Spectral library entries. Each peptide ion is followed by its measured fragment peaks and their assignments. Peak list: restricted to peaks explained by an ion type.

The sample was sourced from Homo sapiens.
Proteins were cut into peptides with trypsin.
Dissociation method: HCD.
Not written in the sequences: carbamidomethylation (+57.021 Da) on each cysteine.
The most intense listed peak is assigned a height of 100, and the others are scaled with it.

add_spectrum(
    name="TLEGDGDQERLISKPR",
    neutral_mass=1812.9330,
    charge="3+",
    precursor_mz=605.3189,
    msms=[
    (175.119, 8, "y(1)"),
    (187.144, 86, "a(2)"),
    (215.139, 22, "b(2)"),
    (272.171, 3, "y(2)"),
    (487.298, 9, "y(4)"),
    (563.839, 16, "y(9)++"),
    (649.863, 27, "y(11)++"),
    (707.376, 6, "y(12)++"),
    (727.374, 5, "y(13)-NH3++"),
    (735.887, 45, "y(13)++"),
    (791.403, 16, "y(14)-H2O++"),
    (791.902, 22, "y(14)-NH3++"),
    (800.408, 100, "y(14)++"),
    (856.950, 5, "y(15)++")
]
)
Confidence: very strong

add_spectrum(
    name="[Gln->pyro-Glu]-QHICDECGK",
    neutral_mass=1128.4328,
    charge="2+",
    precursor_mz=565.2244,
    msms=[
    (84.045, 2, "a(1)"),
    (84.081, 12, "imm(K-NH3)"),
    (86.097, 14, "imm(L/I)"),
    (110.072, 21, "imm(H)"),
    (129.103, 16, "y(1)-H2O"),
    (130.087, 6, "y(1)-NH3"),
    (133.043, 2, "imm(C(cam))"),
    (147.113, 10, "y(1)"),
    (204.135, 10, "y(2)"),
    (221.104, 31, "a(2)"),
    (249.099, 100, "b(2)"),
    (334.188, 9, "a(3)"),
    (362.182, 21, "b(3)"),
    (364.164, 14, "y(3)"),
    (405.110, 3, "int. CDE"),
    (475.198, 3, "y(4)-H2O"),
    (493.205, 11, "y(4)"),
    (556.221, 2, "precursor-H2O++"),
    (608.236, 11, "y(5)"),
    (637.241, 9, "b(5)"),
    (766.287, 2, "b(6)"),
    (768.267, 44, "y(6)"),
    (881.350, 25, "y(7)")
]
)
Confidence: very strong

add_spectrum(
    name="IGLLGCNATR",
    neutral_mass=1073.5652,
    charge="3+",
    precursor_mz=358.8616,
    msms=[
    (112.087, 12, "imm(R-NH3)"),
    (133.043, 46, "imm(C(cam))"),
    (143.118, 40, "a(2)"),
    (158.092, 27, "y(1)-NH3"),
    (171.113, 49, "b(2)"),
    (175.119, 100, "y(1)"),
    (218.059, 10, "int. GC"),
    (258.156, 8, "y(2)-H2O"),
    (259.140, 16, "y(2)-NH3"),
    (276.167, 61, "y(2)"),
    (284.197, 72, "b(3)"),
    (302.628, 7, "y(5)-NH3++"),
    (329.194, 17, "y(3)-H2O"),
    (341.219, 20, "int. GLLG"),
    (347.204, 52, "y(3)"),
    (369.286, 14, "a(4)"),
    (397.281, 12, "b(4)"),
    (444.220, 63, "y(4)-NH3"),
    (461.246, 64, "y(4)"),
    (661.272, 20, "y(6)-NH3"),
    (678.298, 27, "y(6)"),
    (774.352, 7, "y(7)-NH3"),
    (791.385, 9, "y(7)")
]
)
Confidence: very strong